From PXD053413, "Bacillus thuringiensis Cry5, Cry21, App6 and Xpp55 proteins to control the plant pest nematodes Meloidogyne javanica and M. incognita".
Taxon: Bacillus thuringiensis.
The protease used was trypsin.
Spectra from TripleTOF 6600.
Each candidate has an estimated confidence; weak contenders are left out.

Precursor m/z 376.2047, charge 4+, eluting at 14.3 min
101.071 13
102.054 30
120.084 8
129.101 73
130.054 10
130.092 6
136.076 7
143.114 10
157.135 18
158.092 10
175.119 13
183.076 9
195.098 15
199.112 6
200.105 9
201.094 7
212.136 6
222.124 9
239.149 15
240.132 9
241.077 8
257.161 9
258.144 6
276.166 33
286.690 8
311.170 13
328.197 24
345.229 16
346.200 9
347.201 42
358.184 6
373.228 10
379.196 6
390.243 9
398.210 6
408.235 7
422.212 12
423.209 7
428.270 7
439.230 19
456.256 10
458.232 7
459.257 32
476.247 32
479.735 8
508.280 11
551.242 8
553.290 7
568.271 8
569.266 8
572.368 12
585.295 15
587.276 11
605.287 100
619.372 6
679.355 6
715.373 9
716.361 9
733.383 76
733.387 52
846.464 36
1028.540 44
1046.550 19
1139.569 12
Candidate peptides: {"KQAQEAIKEEATR": 0.99}
Molecular formula: C62H108N20O23
Error: +0.0 ppm
Backbone bonds with an ion: 11 of 12
Protein: Small ribosomal subunit protein uS2 (rpsB, Q6HEY8)
Residues: 74-86
Precursor neutral mass: 1500.790 Da
Identified fragments: {"Q immonium": 101.07, "E immonium": 102.05, "y1-NH3": 158.09, "y1": 175.12, "internal QA": 200.11, "b2-H2O": 239.15, "b2-NH3": 240.13, "b2": 257.16, "internal KE": 258.14, "y2": 276.17, "b3-NH3": 311.17, "b3": 328.20, "y3": 347.20, "y6-H2O++": 358.18, "b4-NH3": 439.23, "b4": 456.26, "y4-H2O": 458.23, "y8++": 459.26, "y4": 476.25, "b5-NH3": 568.27, "b5": 585.30, "y5-H2O": 587.28, "y5": 605.29, "y6-H2O": 715.37, "y6-NH3": 716.36, "y6": 733.38, "y7": 846.46, "y9-H2O": 1028.54, "y9": 1046.55}